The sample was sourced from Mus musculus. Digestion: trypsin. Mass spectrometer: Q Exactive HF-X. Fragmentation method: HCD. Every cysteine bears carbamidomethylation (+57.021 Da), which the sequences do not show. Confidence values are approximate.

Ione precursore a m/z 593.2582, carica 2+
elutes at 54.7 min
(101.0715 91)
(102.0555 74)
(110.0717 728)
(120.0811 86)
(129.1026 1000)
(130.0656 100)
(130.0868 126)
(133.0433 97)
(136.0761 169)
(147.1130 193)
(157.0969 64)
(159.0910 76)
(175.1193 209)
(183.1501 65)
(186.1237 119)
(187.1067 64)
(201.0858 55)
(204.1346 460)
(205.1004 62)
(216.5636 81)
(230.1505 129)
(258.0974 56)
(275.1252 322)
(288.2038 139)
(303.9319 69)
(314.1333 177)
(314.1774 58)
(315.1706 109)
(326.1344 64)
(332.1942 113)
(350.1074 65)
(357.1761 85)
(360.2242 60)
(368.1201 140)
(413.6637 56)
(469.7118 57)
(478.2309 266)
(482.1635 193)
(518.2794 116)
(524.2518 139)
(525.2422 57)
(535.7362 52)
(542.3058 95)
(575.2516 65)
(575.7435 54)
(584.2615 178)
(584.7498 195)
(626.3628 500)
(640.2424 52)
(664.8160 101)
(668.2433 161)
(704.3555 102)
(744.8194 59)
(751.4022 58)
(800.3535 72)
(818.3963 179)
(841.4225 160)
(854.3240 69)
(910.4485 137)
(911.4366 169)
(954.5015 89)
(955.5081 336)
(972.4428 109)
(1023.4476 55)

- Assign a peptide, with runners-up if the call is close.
  1. DDHNWWQGK: 99%

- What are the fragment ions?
  y1 +K = 147.1130; y2 +G = 204.1346; y3 +Q = 332.1942; y5 +WW = 704.3555; y6 +N = 818.3963; y7^2 +H = 478.2309; b3 +DDH = 368.1201; b4 +N = 482.1635; b5 +W = 668.2433; b6 +W = 854.3240; y1-18 = 129.1026; y1-17 = 130.0868; y2-18 = 186.1237; y2-17 = 187.1067; y3-17 = 315.1706; b3-18 = 350.1074; precursor-17^2 = 584.7498; immonium Q = 101.0715; immonium H = 110.0717; immonium W = 159.0910

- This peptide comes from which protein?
  Peripheral plasma membrane protein CASK (Cask, O70589), residues 652 to 660.

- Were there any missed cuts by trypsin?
  No, none.

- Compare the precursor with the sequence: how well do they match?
  The computed m/z is 593.2572; the error is therefore +1.6 ppm.